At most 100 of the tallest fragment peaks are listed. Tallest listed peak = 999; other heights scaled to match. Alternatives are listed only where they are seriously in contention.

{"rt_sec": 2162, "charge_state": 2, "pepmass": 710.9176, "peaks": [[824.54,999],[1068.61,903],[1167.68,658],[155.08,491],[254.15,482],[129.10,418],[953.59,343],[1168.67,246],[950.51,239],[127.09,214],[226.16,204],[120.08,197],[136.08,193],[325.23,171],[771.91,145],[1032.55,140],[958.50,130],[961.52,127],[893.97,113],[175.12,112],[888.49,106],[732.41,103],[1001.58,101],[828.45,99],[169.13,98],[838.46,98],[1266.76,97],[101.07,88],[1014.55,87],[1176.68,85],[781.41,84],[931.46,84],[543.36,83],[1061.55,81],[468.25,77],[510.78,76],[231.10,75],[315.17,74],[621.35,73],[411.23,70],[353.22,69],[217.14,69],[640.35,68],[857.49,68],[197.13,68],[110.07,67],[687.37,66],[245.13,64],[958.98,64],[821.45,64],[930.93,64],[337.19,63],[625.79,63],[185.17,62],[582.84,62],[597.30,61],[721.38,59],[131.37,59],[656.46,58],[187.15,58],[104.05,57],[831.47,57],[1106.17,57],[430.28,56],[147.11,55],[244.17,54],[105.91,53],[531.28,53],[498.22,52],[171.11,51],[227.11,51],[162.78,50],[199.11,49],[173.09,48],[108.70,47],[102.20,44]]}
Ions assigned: [(175.12, "y1"), (430.28, "y4"), (543.36, "y5"), (824.54, "y8"), (953.59, "y9"), (1068.61, "y10"), (1167.68, "y11"), (1266.76, "y12"), (155.08, "b2"), (254.15, "b3"), (353.22, "b4"), (468.25, "b5"), (597.30, "b6"), (127.09, "a2"), (226.16, "a3"), (325.23, "a4"), (169.13, "PV-CO internal"), (197.13, "PV internal"), (199.11, "EP-CO internal"), (227.11, "EP internal"), (411.23, "PVVD internal")]
Proposed sequence: GPVVDEPALLAALR [99%]
Chemical formula: C64H109N17O19 | Theoretical neutral mass: 1419.8086 Da | Mass error: +8.5 ppm | From protein: D-isomer specific 2-hydroxyacid dehydrogenase, NAD-binding domain conserved site (DEACI_1960, A0A8S0W476) | Location: 226-239
Probable second peptide in the scan: KFAVSNLQLVAGTAPEIFAR/3 at m/z 711.41, with y6 732.41, b8 888.49, y9 961.52, b9 1001.58, y10 1032.55

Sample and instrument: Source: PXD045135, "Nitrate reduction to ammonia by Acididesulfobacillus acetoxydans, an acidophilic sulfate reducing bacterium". Organism(s): Acididesulfobacillus acetoxydans. Conditions of this sample: strain: DSM 29876; material: cells; medium: anoxic basal medium with glycerol and yeast extract; time: mid-exponential phase; treatment: sulfate as electron acceptor (20 mM sulfate). The digest was prepared with trypsin. Acquired on Orbitrap Exploris 480 with HCD.